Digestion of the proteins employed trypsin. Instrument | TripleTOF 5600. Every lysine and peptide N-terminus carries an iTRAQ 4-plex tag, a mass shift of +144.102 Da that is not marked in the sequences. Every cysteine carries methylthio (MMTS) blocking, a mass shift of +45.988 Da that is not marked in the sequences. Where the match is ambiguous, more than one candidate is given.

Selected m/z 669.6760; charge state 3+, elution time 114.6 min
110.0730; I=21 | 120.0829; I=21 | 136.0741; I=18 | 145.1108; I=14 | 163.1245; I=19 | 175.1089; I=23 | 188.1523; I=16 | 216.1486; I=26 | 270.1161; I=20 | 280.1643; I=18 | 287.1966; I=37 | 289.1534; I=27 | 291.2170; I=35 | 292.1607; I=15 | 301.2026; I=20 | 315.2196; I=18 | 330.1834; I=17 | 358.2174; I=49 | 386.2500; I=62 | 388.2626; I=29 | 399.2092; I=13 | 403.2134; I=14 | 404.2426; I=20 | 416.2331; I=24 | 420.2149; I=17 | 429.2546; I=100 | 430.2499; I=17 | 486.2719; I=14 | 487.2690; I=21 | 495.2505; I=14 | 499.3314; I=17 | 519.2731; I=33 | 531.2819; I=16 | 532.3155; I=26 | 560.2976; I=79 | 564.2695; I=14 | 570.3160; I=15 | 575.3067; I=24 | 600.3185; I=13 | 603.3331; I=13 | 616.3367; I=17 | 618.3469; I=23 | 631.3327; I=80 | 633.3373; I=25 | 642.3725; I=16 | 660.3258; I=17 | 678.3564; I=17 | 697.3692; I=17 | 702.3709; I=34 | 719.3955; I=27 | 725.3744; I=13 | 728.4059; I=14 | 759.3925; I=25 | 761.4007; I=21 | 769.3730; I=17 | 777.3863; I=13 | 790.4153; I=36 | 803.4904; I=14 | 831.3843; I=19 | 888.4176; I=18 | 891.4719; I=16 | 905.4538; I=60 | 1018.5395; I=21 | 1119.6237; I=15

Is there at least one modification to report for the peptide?
None to report.

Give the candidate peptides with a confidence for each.
AAAAMAAGETLDATVVNMR, probability 99%

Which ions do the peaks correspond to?
y4 519.27; y5 618.35; y6 719.40; y7 790.42; y8 905.45; y9 1018.54; b1 216.15; b3 358.22; b4 429.25; b5 560.30; b6 631.33; b7 702.37; b8 759.39; y8-NH3 888.42; a1 188.15; tag ion 145.11

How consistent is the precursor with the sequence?
Since the calculated m/z is 669.6755, the error works out to +0.7 ppm.

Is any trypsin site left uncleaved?
No, none.

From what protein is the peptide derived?
1-deoxy-D-xylulose-5-phosphate synthase (dxs, A0A2W1KL12), residues 510 to 528.